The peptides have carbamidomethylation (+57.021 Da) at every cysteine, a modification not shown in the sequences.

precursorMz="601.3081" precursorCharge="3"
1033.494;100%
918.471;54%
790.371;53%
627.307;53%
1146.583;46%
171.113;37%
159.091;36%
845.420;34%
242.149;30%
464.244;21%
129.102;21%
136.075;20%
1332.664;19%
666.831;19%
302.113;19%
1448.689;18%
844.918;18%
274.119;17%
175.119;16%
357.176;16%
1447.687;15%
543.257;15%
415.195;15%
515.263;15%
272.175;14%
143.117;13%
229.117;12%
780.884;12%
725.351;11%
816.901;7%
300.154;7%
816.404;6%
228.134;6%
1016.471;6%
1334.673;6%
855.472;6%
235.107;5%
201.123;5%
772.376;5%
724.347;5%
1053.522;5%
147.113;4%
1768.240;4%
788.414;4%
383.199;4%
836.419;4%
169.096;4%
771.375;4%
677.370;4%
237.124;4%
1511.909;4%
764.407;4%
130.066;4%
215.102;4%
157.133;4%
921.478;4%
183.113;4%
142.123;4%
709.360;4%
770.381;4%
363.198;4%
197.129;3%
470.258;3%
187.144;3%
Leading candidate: IGALDWIDKYYTTSR (very high)
Modified residues: none | Molecular formula: C83H124N20O25 | Calculated mass: 1800.9046 Da | Explained intensity: 79% | Bonds covered: 13 of 14 | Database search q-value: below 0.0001 | Taxon: Mytilus edulis
Peak annotations:
| m/z | ion |
|---|---|
| 136.075 | imm(Y) |
| 143.117 | a2 |
| 159.091 | imm(W) |
| 171.113 | b2 |
| 175.119 | y1 |
| 201.123 | int(LD-CO) |
| 229.117 | int(LD) |
| 242.149 | b3 |
| 274.119 | int(DW-CO) |
| 300.154 | int(ALD) |
| 302.113 | int(DW) |
| 357.176 | int(GALD) |
| 363.198 | y3 |
| 415.195 | int(LDW) |
| 464.244 | y4 |
| 470.258 | b5 |
| 627.307 | y5 |
| 666.831 | y10^2 |
| 724.347 | y11^2 |
| 780.884 | y12^2 |
| 790.371 | y6 |
| 816.404 | y13^2 |
| 816.901 | y13^2 iso1 |
| 844.918 | y14^2 |
| 845.420 | y14^2 iso1 |
| 918.471 | y7 |
| 1016.471 | y8-NH3 |
| 1033.494 | y8 |
| 1146.583 | y9 |
| 1332.664 | y10 |
| 1447.687 | y11 |
| 1448.689 | y11 iso1 |

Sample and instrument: Sample origin: Mytilus edulis. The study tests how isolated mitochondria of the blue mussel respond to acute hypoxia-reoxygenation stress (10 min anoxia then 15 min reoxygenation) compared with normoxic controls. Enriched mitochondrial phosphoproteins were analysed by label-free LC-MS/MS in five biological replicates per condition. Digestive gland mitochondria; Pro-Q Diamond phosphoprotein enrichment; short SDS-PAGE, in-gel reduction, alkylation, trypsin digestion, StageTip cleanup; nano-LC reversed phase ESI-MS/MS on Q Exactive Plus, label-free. Conditions of this sample: material: digestive gland mitochondria; extract: phosphoprotein enrichment; treatment: normoxic control. The peptides result from digestion with trypsin.